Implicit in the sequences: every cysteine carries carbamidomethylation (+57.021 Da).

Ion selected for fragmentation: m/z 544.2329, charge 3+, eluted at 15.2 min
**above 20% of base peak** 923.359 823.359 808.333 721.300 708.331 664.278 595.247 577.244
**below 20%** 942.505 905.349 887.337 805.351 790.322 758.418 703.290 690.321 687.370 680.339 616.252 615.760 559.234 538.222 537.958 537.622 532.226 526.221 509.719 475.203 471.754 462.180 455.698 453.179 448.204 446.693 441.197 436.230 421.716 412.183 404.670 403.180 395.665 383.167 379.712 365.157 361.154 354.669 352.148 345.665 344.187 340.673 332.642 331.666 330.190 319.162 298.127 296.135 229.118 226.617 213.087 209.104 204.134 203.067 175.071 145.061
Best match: AHSSPDLDSGSEEDGK (99%)
Modified residues: none
Molecular formula: C64H99N19O31
Precursor mass error: +0.9 ppm
Matched intensity: 83%
Measured neutral mass: 1629.677 Da
Order not shown by the fragments: A1-H2, P5-D6, G15-K16
Peak annotations: y2 = 204.134; y3 = 319.162; y4 = 448.204; y5 = 577.244; y6 = 664.278; y6²⁺ = 332.642; y7 = 721.300; y7²⁺ = 361.154; y8 = 808.333; y8²⁺ = 404.670; y9 = 923.359; y9²⁺ = 462.180; b2 = 209.104; b3 = 296.135; b4 = 383.167; b6 = 595.247; b6²⁺ = 298.127; b7 = 708.331; b7²⁺ = 354.669; b8 = 823.359; b8²⁺ = 412.183; b9²⁺ = 455.698; y5-H2O = 559.234; y7-H2O = 703.290; y7-H2O²⁺ = 352.148; y8-H2O = 790.322; y8-H2O²⁺ = 395.665; y9-H2O = 905.349; y9-H2O²⁺ = 453.179; y10-H2O²⁺ = 509.719; y12-H2O²⁺ = 615.760; y12-NH3²⁺ = 616.252; b4-H2O = 365.157; b7-H2O = 690.321; b7-H2O²⁺ = 345.665; b8-H2O = 805.351; b8-H2O²⁺ = 403.180; b9-H2O²⁺ = 446.693; b10-H2O²⁺ = 475.203; a7 = 680.339; int. SG = 145.061; int. SS = 175.071; int. DS = 203.067; int. PD = 213.087; int. DL = 229.118; int. PDLD = 441.197

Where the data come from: Conditions of this sample: run type: standard. Which fragmentation method? HCD. No biological sample was used; the peptides were synthesised.